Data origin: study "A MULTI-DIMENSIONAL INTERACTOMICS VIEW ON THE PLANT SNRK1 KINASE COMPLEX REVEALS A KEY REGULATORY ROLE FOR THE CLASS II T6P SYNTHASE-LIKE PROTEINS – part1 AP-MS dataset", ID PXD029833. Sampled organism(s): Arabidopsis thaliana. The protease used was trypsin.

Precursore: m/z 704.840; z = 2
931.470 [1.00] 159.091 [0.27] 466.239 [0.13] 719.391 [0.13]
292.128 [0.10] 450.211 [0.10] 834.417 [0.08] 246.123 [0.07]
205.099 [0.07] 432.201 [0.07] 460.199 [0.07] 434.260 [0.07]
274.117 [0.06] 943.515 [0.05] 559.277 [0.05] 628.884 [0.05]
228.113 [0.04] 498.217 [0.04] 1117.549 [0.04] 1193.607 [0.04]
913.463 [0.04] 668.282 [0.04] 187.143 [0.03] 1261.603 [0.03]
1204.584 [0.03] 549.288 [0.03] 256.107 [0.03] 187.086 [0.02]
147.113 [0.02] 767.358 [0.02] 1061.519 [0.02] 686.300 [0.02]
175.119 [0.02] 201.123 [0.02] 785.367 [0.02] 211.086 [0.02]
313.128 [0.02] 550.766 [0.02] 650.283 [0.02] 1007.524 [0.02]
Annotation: y1 +K (147.113), y4 +STV (434.260), y5 +D (549.288), y7 +GL (719.391), y8 +D (834.417), y9 +P (931.470), y9^2 (466.239), y10 +W (1117.549), y10^2 (559.277), y11 +S (1204.584), y12 +G (1261.603), b2 +FG (205.099), b3 +S (292.128), y9-H2O (913.463), y10-NH3^2 (550.766), b2-H2O (187.086), b3-H2O (274.117), b4-H2O (460.199), int TV (201.123), int PDGLD (498.217), immonium W (159.091)
Suggested sequence: FGSWPDGLDSTVK
Conf.: confident
Calculated monoisotopic mass: 1407.6670 Da
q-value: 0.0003
Measured neutral mass: 1407.665 Da
Stretches of unproven order: G7-L8, S10-V12